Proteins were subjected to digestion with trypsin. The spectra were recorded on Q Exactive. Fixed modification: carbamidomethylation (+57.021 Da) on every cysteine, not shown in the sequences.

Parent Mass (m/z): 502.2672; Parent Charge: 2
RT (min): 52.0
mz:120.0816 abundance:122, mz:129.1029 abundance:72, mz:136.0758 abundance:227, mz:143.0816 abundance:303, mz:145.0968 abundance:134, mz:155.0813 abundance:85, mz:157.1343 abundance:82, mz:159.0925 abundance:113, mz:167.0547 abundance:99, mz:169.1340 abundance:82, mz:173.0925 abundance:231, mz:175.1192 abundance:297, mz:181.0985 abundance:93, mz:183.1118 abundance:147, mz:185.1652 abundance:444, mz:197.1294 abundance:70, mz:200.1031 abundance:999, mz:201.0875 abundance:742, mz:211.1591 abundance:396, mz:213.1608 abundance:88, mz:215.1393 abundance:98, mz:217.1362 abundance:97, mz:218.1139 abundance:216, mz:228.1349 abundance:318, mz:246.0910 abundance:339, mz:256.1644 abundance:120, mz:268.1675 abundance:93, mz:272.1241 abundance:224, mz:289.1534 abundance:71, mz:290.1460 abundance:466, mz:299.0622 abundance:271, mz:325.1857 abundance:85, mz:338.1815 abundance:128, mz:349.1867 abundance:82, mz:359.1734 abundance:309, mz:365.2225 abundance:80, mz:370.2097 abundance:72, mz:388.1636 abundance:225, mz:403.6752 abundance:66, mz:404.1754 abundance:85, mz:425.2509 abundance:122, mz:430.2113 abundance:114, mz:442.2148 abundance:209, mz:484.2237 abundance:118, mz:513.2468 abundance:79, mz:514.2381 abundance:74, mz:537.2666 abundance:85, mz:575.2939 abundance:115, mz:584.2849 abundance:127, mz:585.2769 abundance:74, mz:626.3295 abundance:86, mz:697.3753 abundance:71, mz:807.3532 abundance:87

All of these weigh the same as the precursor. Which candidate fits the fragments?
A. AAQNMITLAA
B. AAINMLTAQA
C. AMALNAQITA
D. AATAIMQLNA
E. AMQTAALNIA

Select B (AAINMLTAQA). Matched b and y ions per candidate: 1 for A, 5 for B, 0 for C, 1 for D and 0 for E.

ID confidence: 0.98
Labelled peaks:
| m/z | ion |
|---|---|
| 200.1031 | y2-H2O |
| 201.0875 | y2-NH3 |
| 359.1734 | internal INM |
| 143.0816 | b2 |
| 272.1241 | y3-NH3 |
| 218.1139 | y2 |
| 256.1644 | b3 |
| 484.2237 | b5-NH3 |
| 430.2113 | internal AINM |
| 370.2097 | b4 |
| 289.1534 | y3 |
| 697.3753 | b7-H2O |